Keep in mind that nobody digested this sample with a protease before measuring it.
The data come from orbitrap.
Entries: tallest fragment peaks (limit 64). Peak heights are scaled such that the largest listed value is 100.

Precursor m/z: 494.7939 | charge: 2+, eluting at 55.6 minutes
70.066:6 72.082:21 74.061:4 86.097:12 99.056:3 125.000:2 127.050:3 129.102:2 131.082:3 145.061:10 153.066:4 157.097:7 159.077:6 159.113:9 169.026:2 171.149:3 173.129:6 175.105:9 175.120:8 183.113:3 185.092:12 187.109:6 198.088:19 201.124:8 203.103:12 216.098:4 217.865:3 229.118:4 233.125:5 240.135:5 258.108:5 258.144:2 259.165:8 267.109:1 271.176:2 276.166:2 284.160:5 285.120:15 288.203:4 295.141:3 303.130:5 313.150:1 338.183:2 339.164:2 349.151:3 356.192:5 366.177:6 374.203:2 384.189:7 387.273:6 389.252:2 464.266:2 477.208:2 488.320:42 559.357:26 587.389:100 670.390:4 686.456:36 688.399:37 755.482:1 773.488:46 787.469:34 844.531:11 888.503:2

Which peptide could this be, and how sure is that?
GSASVVTVLR (99%)

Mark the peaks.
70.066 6 n/a
72.082 21 V immonium
74.061 4 T immonium
86.097 12 L/I immonium
99.056 3 n/a
125.000 2 n/a
127.050 3 b2-18
129.102 2 n/a
131.082 3 internal SA-28
145.061 10 b2
153.066 4 n/a
157.097 7 n/a
159.077 6 internal SA
159.113 9 internal SV-28
169.026 2 n/a
171.149 3 n/a
173.129 6 internal VT-28
175.105 9 n/a
175.120 8 y1
183.113 3 internal VT-18
185.092 12 n/a
187.109 6 internal SV
198.088 19 b3-18
201.124 8 internal VT
203.103 12 n/a
216.098 4 b3
217.865 3 n/a
229.118 4 n/a
233.125 5 n/a
240.135 5 internal ASV-18
258.108 5 n/a
258.144 2 internal ASV
259.165 8 n/a
267.109 1 n/a
271.176 2 y2-17
276.166 2 n/a
284.160 5 n/a
285.120 15 b4-18
288.203 4 y2
295.141 3 n/a
303.130 5 b4
313.150 1 n/a
338.183 2 n/a
339.164 2 n/a
349.151 3 n/a
356.192 5 n/a
366.177 6 n/a
374.203 2 n/a
384.189 7 b5-18
387.273 6 y3
389.252 2 n/a
464.266 2 n/a
477.208 2 n/a
488.320 42 y4
559.357 26 n/a
587.389 100 y5
670.390 4 n/a
686.456 36 y6
688.399 37 n/a
755.482 1 y7-18
773.488 46 y7
787.469 34 n/a
844.531 11 y8
888.503 2 n/a
Probable co-eluting peptide: TTVEGLITR, 2+, precursor 495.29. Ions: 203.103 [b2], 276.166 [y2], 389.252 [y3], 559.357 [y5], 688.399 [y6], 787.469 [y7]